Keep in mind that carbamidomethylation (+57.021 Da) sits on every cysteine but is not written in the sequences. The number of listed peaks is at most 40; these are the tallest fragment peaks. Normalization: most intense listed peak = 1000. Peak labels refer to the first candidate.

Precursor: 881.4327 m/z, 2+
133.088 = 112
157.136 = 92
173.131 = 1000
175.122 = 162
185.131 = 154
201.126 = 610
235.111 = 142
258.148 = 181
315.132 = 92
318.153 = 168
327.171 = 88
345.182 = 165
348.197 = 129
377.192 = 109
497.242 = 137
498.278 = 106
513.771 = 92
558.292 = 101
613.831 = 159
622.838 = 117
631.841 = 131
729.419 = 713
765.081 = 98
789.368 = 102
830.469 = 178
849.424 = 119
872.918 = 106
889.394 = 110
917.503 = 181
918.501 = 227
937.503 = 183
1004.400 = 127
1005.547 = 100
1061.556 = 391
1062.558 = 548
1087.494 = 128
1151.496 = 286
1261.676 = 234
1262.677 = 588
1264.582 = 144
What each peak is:
y1 +R: 175.12
y4 +HM(ox)V: 558.29
y7 +SED: 889.39
y9 +FD: 1151.50
y10 +L: 1264.58
y13²⁺ +ANQ: 789.37
b2 +AL: 185.13
b5 +ANQ: 498.28
y9-CH4SO: 1087.49
a2: 157.14
precursor-CH4SO²⁺: 849.42
precursor-NH3²⁺: 872.92
Peptide matches:
- ALANQLFDSEDHM(ox)VR [90%]
Elemental formula: C74H116N22O26S; Monoisotopic mass: 1760.8152 Da; Intensity explained: 19%; Bonds covered: 6 of 14; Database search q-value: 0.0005; Protein: Chaperone protein ClpB (clpB, A0A2X0QM83); Residues: 619-633; Organism: Brochothrix thermosphacta; Measured neutral mass: 1760.851 Da; Stretches of unproven order: A1-L2, A3-Q5, F7-D8, S9-D11, H12-V14

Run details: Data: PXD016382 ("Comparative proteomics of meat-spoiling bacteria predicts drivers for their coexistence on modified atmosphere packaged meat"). Sample conditions: material: bacterial cells; medium: meat simulation medium; time: exponential growth phase. enzyme=trypsin. Instrument used: Q Exactive HF-X. Fragmentation used: HCD.